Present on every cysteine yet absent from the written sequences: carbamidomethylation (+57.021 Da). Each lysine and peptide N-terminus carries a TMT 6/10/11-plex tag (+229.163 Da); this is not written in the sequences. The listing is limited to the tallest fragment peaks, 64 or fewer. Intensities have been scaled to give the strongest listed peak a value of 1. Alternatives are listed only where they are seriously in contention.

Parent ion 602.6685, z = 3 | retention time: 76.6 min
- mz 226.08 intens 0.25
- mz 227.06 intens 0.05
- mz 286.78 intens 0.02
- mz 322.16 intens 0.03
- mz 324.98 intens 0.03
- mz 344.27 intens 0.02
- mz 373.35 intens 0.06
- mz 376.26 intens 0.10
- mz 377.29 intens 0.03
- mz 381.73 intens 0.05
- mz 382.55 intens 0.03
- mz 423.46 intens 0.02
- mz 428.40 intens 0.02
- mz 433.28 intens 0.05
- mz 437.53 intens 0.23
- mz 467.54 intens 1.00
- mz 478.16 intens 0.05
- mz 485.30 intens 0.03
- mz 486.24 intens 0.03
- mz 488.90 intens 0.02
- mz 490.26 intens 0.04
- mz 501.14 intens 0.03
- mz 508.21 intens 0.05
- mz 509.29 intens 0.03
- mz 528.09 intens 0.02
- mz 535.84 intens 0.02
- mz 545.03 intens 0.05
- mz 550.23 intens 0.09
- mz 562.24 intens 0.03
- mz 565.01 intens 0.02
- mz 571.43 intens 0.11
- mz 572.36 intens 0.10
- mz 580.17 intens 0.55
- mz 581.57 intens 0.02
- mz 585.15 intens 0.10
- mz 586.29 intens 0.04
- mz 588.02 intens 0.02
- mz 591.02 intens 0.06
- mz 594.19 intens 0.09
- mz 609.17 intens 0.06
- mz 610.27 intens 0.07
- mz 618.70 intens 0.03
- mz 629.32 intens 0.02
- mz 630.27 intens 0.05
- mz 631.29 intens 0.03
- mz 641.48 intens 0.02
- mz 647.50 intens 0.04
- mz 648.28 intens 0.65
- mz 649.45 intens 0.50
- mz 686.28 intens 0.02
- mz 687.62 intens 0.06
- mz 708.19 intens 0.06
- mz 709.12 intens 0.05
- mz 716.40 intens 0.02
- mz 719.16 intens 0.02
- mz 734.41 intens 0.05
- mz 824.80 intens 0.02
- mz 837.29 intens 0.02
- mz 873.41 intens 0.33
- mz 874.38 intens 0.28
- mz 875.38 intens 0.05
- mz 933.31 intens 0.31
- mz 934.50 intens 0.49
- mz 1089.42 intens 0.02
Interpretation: IASFPQPQVTWFR (confidence 99%)
Mass error: +0.5 ppm; Bond coverage: 7 of 12; From protein: Protein sidekick-2 (SDK2, Q58EX2); Protein positions: 137-149; Taxon: Homo sapiens; Measured neutral mass: 1804.984 Da; Residues whose order the peaks leave open: I1-S3, P5-Q6, P7-Q8, F12-R13
Annotation: y2 at 322.16; b6++ at 437.53; y7++ at 467.54; b3 at 501.14; y3 at 508.21; b8++ at 550.23; y9-NH3++ at 571.43; y9++ at 580.17; y4 at 609.17; b4-H2O at 630.27; b4 at 648.28; y5 at 708.19; b6 at 873.41; y7 at 933.31

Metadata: The sample originates from Homo sapiens. Recorded for this sample: material: cells (streptavidin-enriched proximity-labeled proteins); genotype: doxycycline-inducible AT1R-APEX overexpression; extract: biotin-streptavidin enrichment; method: TMT multiplexed labeling, Orbitrap. The proteins had been digested by trypsin. MS/MS fragmentation: CID. Expect fragment mass errors of up to 0.5 m/z.